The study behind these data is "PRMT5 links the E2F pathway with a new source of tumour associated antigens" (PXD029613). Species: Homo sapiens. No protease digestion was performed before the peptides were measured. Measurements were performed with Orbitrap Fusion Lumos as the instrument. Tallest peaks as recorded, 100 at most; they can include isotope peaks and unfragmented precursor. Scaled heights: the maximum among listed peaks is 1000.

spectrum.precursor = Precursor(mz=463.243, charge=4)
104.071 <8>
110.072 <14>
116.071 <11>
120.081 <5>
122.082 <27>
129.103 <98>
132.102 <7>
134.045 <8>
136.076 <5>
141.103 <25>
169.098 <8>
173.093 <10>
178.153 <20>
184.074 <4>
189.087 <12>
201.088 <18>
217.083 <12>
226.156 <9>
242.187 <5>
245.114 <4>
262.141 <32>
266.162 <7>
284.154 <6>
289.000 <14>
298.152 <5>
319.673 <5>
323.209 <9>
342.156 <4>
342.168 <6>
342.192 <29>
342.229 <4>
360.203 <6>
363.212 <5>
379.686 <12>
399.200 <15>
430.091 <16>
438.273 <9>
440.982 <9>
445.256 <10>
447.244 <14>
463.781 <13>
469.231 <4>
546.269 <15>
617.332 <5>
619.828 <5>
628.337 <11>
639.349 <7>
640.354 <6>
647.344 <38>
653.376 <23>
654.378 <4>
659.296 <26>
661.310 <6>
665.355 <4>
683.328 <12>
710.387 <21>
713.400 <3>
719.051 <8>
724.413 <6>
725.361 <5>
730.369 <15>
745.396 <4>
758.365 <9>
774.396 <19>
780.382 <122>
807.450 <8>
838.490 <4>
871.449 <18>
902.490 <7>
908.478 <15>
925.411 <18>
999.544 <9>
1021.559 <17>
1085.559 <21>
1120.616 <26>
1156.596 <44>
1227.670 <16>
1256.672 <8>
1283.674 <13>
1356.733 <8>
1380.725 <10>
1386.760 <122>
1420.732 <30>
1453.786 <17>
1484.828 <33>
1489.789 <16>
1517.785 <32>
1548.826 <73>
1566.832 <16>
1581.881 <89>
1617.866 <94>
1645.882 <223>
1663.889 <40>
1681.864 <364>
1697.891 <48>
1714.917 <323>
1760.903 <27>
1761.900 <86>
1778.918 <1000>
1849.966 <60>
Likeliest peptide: APSRNGM[+15.9949]VLKPHFHKD [almost certain]
Mods: oxidation on M7
Chemical formula: C81H128N26O22S
Calculated mass: 1848.9417 Da
Matched intensity: 62%
Bonds covered: 10 of 15
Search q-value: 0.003
From protein: Large ribosomal subunit protein eL13 (RPL13, P26373)
Protein positions: 2-17
Order not fixed by the main ion series: S3-V8
Peak annotations:
110.07 → immonium H
120.08 → immonium F
134.05 → y1
141.10 → a2
169.10 → b2
226.16 → int KP
242.19 → int LK
245.11 → y2-NH3
262.14 → y2
266.16 → int HK
342.17 → y5++
363.21 → int KPH
399.20 → y3
447.24 → p-CH4SO++++
546.27 → y4
647.34 → int PHFHK
659.30 → int PSRNGM[+15.9949]
683.33 → y5
780.38 → y6
908.48 → y7
1021.56 → y8
1420.73 → y12-H2O
1617.87 → y14-CH4SO
1681.86 → y14
1714.92 → y15-CH4SO
1760.90 → y15-H2O
1761.90 → y15-NH3
1778.92 → y15
1849.97 → p